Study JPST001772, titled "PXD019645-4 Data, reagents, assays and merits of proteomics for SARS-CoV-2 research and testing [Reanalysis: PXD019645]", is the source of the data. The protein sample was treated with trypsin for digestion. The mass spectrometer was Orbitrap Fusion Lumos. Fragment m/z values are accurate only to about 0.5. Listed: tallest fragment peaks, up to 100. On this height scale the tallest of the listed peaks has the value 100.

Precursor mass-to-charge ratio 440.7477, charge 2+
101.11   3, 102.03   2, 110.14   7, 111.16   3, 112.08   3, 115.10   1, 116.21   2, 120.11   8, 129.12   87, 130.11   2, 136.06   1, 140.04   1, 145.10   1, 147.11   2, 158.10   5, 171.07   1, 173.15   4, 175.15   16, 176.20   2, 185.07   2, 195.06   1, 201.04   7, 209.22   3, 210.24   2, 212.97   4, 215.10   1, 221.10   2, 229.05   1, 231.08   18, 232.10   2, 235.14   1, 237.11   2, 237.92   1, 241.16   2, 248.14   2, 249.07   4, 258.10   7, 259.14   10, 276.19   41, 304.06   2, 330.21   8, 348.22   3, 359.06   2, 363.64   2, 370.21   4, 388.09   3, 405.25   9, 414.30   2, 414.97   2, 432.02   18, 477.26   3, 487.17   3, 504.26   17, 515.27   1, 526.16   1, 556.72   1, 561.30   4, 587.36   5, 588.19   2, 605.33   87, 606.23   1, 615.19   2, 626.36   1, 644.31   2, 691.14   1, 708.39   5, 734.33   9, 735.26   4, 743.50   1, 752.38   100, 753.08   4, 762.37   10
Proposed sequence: KFNKSEK (confidence 95%)
PTMs: none
Explained intensity: 63%
Cleavages seen: 3 of 6
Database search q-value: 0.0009
Measured neutral mass: 879.481 Da
Residues the ladder does not order: N3-E6
Peaks accounted for: a1 = 101.11, Imm-F = 120.11, y1-H2O = 129.12, b2-NH3 or y2-NH3 = 259.14, y2 or b2 = 276.19, precursor-H2O++ = 432.02, y5 = 605.33, y5 isotope = 606.23, b6 = 734.33, b6 isotope = 735.26, y6 = 752.38